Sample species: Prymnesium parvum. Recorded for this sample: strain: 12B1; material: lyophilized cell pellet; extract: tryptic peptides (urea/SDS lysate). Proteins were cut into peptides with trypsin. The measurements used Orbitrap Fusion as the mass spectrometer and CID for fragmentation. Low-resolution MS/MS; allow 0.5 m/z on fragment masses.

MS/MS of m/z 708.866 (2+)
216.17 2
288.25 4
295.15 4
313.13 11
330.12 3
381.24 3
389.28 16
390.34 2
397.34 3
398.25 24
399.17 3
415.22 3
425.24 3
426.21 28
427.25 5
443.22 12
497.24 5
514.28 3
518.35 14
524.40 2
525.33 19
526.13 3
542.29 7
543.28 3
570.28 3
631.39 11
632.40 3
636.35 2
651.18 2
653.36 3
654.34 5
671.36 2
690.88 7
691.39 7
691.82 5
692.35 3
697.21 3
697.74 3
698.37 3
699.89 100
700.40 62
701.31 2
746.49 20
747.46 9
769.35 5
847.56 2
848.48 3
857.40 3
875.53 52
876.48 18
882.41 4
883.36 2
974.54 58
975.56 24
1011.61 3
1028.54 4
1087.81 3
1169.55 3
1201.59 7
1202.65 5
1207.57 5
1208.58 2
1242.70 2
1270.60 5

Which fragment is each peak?
- b2, 216.17
- y2, 288.25
- b3-NH3, 313.13
- b3, 330.12
- y3, 389.28
- y3 M+1, 390.34
- a4, 415.22
- b4-H2O, 425.24
- b4-NH3, 426.21
- b4-NH3 M+1, 427.25
- b4, 443.22
- a5, 514.28
- y4, 518.35
- b5-H2O, 524.40
- b5-NH3, 525.33
- b5-NH3 M+1, 526.13
- b5, 542.29
- b5 M+1, 543.28
- y5, 631.39
- y5 M+1, 632.40
- b6-H2O, 653.36
- b6-NH3, 654.34
- b6, 671.36
- precursor-H2O++, 699.89
- y6, 746.49
- y6 M+1, 747.46
- b7-NH3, 769.35
- y7-H2O, 857.40
- y7, 875.53
- y7 M+1, 876.48
- b8-NH3, 882.41
- b8-NH3 M+1, 883.36
- y8, 974.54
- y8 M+1, 975.56
- b9, 1028.54
- y10, 1201.59
- y10 M+1, 1202.65
- b11, 1242.70
- y11-H2O, 1270.60

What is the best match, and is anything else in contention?
QSNIVEDLETLR (prob. 99%)

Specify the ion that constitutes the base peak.
The ion observed at m/z 699.89 is precursor-H2O++. It represents the whole peptide after loss of water.

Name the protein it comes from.
Coatomer subunit delta (AB1Y20_012025, A0AB34IPR6), residues 73 to 84.

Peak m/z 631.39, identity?
m/z 631.39 is y5: the last 5 residues (LETLR), charge 1+.

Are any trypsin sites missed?
No site was missed.